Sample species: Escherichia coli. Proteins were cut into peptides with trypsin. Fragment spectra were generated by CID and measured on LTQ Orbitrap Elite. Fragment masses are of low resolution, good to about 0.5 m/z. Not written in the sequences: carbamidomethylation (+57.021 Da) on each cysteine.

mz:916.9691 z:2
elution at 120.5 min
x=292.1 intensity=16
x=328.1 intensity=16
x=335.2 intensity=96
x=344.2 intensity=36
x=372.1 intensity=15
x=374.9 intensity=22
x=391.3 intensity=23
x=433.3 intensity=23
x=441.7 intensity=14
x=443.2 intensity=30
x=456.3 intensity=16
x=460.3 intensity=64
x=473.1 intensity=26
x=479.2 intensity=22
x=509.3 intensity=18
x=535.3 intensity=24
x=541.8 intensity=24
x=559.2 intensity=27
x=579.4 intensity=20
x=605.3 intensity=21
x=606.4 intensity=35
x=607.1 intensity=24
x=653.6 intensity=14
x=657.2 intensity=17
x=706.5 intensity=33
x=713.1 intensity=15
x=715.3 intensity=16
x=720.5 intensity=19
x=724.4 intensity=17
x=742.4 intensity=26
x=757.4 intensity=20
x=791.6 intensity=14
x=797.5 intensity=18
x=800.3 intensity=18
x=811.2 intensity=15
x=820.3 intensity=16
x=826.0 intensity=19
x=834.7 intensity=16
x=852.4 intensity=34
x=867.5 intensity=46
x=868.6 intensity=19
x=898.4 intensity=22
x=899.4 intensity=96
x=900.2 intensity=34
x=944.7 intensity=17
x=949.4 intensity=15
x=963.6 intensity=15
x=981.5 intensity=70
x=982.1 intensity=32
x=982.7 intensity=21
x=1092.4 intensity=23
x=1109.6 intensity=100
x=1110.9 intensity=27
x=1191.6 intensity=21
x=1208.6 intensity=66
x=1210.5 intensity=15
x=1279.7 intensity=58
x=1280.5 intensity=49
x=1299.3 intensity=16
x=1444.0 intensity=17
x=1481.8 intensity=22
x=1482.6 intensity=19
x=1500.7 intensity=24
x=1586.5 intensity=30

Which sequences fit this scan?
FSVGYAVQNFNATVSTK
Posterior probability: 99%

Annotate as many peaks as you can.
335.2: y3, 391.3: b4, 535.3: y5, 606.4: y6, 706.5: b7-H2O, 720.5: y7, 724.4: b7, 852.4: b8, 867.5: y8, 868.6: y8 M+1, 949.4: b9-NH3, 981.5: y9, 1109.6: y10, 1191.6: y11-NH3, 1208.6: y11, 1210.5: b11-NH3, 1279.7: y12, 1280.5: y12 M+1, 1481.8: y14-H2O or b14-NH3

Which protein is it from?
LPS-assembly protein LptD (lptD, Q8XA13), residues 359 to 375.